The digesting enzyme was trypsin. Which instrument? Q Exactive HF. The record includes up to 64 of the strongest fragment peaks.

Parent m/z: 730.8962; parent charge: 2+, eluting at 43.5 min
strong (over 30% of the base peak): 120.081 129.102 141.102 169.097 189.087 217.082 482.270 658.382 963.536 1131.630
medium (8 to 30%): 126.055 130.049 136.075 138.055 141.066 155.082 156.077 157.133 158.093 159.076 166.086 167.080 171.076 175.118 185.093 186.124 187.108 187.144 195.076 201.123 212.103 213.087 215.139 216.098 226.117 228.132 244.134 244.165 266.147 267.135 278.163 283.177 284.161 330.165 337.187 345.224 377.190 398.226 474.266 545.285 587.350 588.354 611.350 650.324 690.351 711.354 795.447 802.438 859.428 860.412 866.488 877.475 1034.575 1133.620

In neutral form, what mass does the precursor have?
First m/z − 1.00728, then × 2: 1459.778 Da.

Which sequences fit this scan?
SEIPAPAHAIEAVR
Match confidence: confident

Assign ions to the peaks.
ion	m/z
y1	175.118
y3	345.224
y4	474.266
y5	587.350
y6	658.382
y7	795.447
y7^2	398.226
y8	866.488
y9	963.536
y9^2	482.270
y10	1034.575
y11	1131.630
b2	217.082
b3	330.165
y1-NH3	158.093
a2	189.087
internal PA-CO	141.102
internal PA	169.097
internal PAP	266.147
internal PAPA	337.187
internal APAH	377.190
internal PAPAHA	545.285

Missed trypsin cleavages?
Zero missed sites.

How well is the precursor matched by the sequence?
Computed m/z 730.8964, giving -0.3 ppm error.